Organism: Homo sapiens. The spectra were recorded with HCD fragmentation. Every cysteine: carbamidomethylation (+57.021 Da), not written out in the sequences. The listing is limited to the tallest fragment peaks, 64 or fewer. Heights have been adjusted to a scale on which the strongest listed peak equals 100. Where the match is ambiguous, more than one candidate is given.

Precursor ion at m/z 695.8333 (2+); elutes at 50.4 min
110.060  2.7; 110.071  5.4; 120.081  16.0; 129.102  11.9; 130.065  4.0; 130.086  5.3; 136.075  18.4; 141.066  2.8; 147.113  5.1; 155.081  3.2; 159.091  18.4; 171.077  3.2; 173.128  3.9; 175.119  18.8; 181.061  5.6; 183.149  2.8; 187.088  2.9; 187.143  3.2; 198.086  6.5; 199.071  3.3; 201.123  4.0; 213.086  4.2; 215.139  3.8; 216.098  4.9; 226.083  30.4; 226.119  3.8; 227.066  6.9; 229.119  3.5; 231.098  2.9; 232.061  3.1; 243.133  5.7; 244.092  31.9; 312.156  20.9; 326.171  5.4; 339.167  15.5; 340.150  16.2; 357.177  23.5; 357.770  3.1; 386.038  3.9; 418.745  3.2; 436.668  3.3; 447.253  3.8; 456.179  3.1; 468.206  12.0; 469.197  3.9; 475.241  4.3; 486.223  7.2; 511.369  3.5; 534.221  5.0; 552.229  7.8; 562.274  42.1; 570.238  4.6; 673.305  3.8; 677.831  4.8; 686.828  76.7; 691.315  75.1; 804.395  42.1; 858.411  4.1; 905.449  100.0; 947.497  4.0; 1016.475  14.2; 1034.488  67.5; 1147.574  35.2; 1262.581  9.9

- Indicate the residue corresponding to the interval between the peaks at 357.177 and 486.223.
  The residue matching the gap of 129.046 is glutamate (E), residue mass 129.043.

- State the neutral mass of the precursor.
  1389.652 Da, from (m/z − 1.00728) × 2.

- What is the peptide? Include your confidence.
  QDIETIESNWR (confidence 0.99)

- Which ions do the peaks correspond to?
  159.091: immonium W
175.119: y1
187.143: int. TI-CO
201.123: int. DI-CO
213.086: int. ET-H2O
215.139: int. TI
216.098: a2
226.083: b2-H2O
227.066: b2-NH3
229.119: int. DI
231.098: int. ET
243.133: int. IE
244.092: b2
339.167: b3-H2O
340.150: b3-NH3
357.177: b3
468.206: b4-H2O
469.197: b4-NH3
475.241: y3
486.223: b4
562.274: y4
570.238: b5-NH3
673.305: y5-H2O
686.828: precursor-H2O²⁺
691.315: y5
804.395: y6
905.449: y7
1016.475: y8-H2O
1034.488: y8
1147.574: y9